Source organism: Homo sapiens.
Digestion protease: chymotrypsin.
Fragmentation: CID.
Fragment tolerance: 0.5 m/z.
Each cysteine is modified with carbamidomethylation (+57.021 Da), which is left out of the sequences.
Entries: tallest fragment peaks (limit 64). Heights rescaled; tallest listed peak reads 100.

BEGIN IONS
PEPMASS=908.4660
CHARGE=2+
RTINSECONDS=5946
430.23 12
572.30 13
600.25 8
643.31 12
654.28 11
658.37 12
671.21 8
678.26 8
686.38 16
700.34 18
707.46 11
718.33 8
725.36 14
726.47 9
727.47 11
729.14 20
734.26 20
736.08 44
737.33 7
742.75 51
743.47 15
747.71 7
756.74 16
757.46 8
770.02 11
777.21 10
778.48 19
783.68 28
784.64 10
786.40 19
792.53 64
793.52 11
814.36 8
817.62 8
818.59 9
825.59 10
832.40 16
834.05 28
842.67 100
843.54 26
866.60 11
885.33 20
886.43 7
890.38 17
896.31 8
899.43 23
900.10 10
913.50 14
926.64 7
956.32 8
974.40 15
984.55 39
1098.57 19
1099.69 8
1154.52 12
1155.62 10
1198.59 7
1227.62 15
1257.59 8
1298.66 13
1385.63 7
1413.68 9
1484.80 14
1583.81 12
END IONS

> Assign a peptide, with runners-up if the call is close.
{"LDCIRAIAANEADAVTL": 0.99}

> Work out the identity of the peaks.
572.30: y6-NH3 | 658.37: b5 | 700.34: y7-H2O | 707.46: b13++ | 718.33: y7 | 742.75: b14++ | 792.53: b15++ | 832.40: y8 | 899.43: precursor-H2O++ | 913.50: b8 | 974.40: y10 | 984.55: b9 | 1098.57: b10 | 1099.69: b10 13C | 1227.62: b11 | 1298.66: b12 | 1385.63: a13 | 1413.68: b13 | 1484.80: b14 | 1583.81: b15